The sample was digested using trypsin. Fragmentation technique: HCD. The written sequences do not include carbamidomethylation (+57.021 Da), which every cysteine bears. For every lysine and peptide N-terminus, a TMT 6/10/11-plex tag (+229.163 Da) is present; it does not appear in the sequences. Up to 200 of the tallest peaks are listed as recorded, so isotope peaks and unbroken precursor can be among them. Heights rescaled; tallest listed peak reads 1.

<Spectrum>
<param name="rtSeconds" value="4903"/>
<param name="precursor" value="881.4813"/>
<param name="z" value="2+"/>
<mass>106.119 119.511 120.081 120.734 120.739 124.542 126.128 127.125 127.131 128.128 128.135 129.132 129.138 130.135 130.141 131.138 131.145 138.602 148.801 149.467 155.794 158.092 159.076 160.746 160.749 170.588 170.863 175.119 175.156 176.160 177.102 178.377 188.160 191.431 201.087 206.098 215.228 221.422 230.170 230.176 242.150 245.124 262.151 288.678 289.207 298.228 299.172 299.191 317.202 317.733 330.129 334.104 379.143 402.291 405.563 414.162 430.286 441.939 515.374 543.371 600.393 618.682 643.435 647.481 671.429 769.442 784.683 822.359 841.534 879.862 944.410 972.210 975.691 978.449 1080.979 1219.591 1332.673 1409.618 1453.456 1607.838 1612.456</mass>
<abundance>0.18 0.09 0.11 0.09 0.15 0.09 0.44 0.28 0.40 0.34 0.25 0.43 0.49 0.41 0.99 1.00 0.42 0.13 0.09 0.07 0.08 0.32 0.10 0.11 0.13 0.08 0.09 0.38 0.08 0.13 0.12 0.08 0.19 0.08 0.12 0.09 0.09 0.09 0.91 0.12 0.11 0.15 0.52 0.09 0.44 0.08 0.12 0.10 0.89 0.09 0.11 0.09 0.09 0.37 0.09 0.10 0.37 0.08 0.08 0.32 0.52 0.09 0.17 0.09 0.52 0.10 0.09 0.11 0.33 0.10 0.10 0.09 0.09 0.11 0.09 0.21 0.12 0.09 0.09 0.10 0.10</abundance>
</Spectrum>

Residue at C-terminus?
Arginine, R.

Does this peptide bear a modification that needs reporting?
No, nothing to report.

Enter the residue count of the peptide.
It has 16 residues.

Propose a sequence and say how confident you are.
- SLLGALGVGSSAEESR (confident, 99%)

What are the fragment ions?
- tag reporter, 126.128
- tag reporter, 127.125
- tag reporter, 127.131
- tag reporter, 128.128
- tag reporter, 128.135
- tag reporter, 129.132
- tag reporter, 129.138
- tag reporter, 130.135
- tag reporter, 130.141
- tag reporter, 131.138
- tag reporter, 131.145
- y1-NH3, 158.092
- int SA, 159.076
- y1, 175.119
- int AE, 201.087
- cleaved tag, 230.170
- int LGA, 242.150
- y2-NH3, 245.124
- y2, 262.151
- a1, 289.207
- int GALG, 299.172
- b1, 317.202
- int AEE, 330.129
- a2, 402.291
- b2, 430.286
- a3, 515.374
- b3, 543.371
- b4, 600.393
- a5, 643.435
- b5, 671.429
- y8, 822.359
- b7, 841.534
- y10, 978.449
- y13, 1219.591
- y14, 1332.673

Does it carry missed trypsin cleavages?
Missed cleavages: none.